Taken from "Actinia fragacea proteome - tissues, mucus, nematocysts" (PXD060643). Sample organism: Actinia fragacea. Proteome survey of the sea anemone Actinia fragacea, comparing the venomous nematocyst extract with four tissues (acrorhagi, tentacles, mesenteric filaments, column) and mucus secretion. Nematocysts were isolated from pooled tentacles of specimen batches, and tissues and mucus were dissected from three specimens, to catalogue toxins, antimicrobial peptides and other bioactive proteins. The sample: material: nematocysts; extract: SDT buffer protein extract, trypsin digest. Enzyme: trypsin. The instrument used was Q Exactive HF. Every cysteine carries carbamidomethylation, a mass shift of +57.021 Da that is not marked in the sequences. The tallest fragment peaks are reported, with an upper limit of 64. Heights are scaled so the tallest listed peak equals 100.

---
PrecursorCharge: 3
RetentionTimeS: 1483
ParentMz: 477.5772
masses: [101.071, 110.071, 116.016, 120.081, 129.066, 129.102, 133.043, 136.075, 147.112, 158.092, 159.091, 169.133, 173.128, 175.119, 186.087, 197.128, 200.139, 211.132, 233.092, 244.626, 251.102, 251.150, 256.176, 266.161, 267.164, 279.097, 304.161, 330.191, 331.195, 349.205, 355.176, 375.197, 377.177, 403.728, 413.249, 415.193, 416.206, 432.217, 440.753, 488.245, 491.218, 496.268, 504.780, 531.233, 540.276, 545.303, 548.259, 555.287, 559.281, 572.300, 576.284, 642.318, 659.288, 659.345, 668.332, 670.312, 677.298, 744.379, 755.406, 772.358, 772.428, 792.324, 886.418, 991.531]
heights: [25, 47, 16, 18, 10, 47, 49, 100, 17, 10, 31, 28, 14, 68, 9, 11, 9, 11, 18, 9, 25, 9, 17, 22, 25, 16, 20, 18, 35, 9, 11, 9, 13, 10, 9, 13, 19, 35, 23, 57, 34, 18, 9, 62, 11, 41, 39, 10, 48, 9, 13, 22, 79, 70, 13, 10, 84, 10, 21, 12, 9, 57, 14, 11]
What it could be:
- RVCDQLNIQER: 99%
PTMs: only the fixed ones
Precursor error: +0.1 ppm
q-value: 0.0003
From protein: Band 4.1-like protein 1 (LOC116288924, A0A6P8HGD4)
Measured neutral mass: 1429.710 Da
Order not fixed by the main ion series: R1-V2
Matched peaks: 175.12 [y1+]; 304.16 [y2+]; 432.22 [y3+]; 545.30 [y4+]; 659.35 [y5+]; 772.43 [y6+]; 256.18 [b2+]; 416.21 [b3+]; 531.23 [b4+]; 659.29 [b5+]; 886.42 [b7+]; 158.09 [y1-NH3+]; 415.19 [y3-NH3+]; 642.32 [y5-NH3+]; 755.41 [y6-NH3+]; 120.08 [b2-NH3++]; 101.07 [Q immonium]; 133.04 [C(cam) immonium]
Probable co-eluting peptide: YDWNSDR [z=2] - 279.10 [b2+]; 377.18 [y3+]; 491.22 [y4+]; 677.30 [y5+]; 792.32 [y6+]